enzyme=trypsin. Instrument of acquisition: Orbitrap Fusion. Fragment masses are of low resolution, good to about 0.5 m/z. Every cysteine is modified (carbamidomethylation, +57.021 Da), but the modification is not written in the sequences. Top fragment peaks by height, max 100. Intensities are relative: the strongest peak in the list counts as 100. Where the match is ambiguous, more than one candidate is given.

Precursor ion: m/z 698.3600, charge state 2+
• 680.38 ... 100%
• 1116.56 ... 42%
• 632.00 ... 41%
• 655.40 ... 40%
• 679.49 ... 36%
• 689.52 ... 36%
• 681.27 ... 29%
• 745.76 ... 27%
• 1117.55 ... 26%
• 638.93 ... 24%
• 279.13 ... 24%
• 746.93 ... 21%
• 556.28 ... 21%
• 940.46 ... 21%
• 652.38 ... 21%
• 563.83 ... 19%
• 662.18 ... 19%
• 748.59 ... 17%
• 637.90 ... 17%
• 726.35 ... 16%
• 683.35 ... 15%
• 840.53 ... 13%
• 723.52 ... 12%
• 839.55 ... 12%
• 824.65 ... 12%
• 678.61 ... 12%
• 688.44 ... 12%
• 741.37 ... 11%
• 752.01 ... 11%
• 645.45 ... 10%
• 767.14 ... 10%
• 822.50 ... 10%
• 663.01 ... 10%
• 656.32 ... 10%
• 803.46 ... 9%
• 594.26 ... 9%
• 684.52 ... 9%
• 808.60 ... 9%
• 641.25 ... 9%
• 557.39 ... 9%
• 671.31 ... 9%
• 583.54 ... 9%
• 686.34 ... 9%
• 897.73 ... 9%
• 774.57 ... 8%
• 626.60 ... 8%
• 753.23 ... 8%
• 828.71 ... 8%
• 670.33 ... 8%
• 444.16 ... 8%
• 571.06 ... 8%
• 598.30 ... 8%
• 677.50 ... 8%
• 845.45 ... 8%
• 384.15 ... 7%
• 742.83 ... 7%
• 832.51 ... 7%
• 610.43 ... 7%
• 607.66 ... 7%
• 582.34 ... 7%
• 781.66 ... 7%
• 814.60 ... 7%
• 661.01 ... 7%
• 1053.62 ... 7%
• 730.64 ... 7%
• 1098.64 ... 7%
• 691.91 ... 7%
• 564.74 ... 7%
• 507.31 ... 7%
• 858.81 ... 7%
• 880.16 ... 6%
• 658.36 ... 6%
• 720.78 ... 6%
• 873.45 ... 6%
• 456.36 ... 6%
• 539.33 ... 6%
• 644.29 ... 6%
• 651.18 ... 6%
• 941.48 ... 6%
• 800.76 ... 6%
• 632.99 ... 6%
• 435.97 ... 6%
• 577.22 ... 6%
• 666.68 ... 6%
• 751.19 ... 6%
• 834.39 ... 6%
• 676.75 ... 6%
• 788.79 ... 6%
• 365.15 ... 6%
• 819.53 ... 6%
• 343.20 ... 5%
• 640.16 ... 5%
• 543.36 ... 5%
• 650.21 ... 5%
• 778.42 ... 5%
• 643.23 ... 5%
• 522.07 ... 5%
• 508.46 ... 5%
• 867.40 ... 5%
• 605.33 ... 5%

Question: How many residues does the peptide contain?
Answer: A total of 14 residues.

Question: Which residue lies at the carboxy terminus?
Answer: Aspartate (D)

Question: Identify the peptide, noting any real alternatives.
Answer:
- VGDALTLAVGHLDD	99%

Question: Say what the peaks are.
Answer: 556.28: y5, 655.40: y6, 726.35: y7, 839.55: y8, 940.46: y9, 1053.62: y10, 343.20: b4, 456.36: b5, 670.33: b7, 741.37: b8, 840.53: b9, 632.00: b13++, 539.33: b6-H2O, 652.38: b7-H2O, 723.52: b8-H2O, 822.50: b9-H2O, 689.52: prec-H2O++, 656.32: y6 isotope, 941.48: y9 isotope